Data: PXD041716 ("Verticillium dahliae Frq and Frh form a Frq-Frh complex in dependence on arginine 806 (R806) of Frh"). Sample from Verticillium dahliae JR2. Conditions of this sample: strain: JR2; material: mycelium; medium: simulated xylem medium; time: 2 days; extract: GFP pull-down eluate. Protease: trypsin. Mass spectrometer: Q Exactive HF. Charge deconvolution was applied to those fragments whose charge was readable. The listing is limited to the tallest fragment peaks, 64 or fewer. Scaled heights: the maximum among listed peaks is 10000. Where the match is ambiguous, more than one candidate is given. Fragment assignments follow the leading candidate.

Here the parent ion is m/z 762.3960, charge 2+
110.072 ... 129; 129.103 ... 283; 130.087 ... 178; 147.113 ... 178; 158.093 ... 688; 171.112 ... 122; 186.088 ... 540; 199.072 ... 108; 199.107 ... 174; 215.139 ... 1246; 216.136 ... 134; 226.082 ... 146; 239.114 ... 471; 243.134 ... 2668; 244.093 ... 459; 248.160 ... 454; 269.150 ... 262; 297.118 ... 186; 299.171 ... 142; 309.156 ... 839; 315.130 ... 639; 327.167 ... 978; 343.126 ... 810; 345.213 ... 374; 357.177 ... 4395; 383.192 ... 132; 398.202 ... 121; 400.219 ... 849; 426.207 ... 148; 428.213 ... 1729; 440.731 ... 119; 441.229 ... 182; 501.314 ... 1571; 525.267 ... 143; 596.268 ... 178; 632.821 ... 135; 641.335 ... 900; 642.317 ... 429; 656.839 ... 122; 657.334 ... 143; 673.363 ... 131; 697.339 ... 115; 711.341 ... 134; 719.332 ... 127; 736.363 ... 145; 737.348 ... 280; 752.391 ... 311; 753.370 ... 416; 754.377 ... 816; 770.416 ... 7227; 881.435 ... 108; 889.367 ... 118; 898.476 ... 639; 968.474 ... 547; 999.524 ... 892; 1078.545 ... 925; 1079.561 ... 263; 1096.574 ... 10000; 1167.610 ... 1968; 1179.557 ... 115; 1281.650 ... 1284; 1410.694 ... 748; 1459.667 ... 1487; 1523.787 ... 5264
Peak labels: 147.113 y1 +K | 248.160 y2 +T | 345.213 y3 +P | 501.314 y4 +R | 673.363 y6 +GD | 770.416 y7 +P | 898.476 y8 +Q | 999.524 y9 +T | 1096.574 y10 +P | 1167.610 y11 +A | 1281.650 y12 +N | 641.335 y12++ | 1410.694 y13 +E | 243.134 b2 +IE | 357.177 b3 +N | 428.213 b4 +A | 525.267 b5 +P | 754.377 b7 +TQ | 129.103 y1-H2O | 130.087 y1-NH3 | 440.731 y8-H2O++ | 441.229 y8-NH3++ | 632.821 y12-NH3++ | 697.339 y13-NH3++ | 736.363 b7-H2O | 737.348 b7-NH3 | 215.139 a2 | 400.219 a4 | 1523.787 p | 158.093 int(NA-CO) | 171.112 int(PT-CO) | 186.088 int(NA) | 199.107 int(PT) | 226.082 int(EN-H2O) | 244.093 int(EN) | 297.118 int(ENA-H2O) | 309.156 int(PTQ-H2O) | 315.130 int(ENA) | 327.167 int(PTQ) | 398.202 int(APTQ) | 426.207 int(PGDR) | 596.268 int(PTQPGD)
Matches:
  IENAPTQPGDRPTK: very high
Formula: C64H106N20O23
Error: +2.3 ppm
Bond coverage: 12 of 13
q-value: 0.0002